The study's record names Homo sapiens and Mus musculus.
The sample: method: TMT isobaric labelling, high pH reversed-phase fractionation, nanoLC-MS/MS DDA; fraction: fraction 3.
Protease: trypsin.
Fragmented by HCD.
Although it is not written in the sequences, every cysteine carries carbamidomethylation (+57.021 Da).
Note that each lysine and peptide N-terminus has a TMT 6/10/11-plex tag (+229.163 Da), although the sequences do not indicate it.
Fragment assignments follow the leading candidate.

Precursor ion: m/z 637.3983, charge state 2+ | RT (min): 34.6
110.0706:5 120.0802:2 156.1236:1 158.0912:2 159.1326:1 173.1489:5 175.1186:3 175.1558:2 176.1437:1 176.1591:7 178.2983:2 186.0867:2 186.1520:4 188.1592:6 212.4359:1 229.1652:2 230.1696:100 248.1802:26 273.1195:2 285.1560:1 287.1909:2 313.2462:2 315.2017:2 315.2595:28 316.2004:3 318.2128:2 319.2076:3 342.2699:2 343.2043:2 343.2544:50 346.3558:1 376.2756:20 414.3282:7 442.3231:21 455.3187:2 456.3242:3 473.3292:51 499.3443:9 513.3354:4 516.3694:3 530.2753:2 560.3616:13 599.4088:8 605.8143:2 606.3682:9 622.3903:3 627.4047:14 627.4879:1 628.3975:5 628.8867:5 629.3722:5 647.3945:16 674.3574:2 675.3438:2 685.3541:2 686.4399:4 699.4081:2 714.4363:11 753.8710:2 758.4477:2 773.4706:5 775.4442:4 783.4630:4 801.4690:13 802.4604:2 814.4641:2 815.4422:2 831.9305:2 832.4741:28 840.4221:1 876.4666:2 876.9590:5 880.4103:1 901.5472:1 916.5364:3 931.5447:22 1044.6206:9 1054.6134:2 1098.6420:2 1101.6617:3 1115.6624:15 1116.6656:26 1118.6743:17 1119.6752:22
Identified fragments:
  376.28 y1 +K
  473.33 y2 +P
  560.36 y3 +S
  647.39 y4 +S
  832.47 y6 +GQ
  931.54 y7 +V
  343.25 b1 +L
  442.32 b2 +V
  499.34 b3 +G
  627.40 b4 +Q
  714.44 b5 +S
  801.47 b6 +S
  455.32 y2-H2O
  814.46 y6-H2O
  815.44 y6-NH3
  783.46 b6-H2O
  315.26 a1
  414.33 a2
  599.41 a4
  686.44 a5
  773.47 a6
  628.40 p-H2O 2+
  628.89 p-NH3 2+
  158.09 GQ-CO internal
  186.09 GQ internal
  273.12 GQS internal
  285.16 VGQ internal
  230.17 cleaved tag
Top candidate: LVGQSSPK, secure
Mods: only the fixed ones
Theoretical neutral mass: 1272.7807 Da
Explained intensity: 64%
Bonds covered: 7 of 7
Taxon: Mus musculus
Measured neutral mass: 1272.782 Da
Residues the ladder does not order: none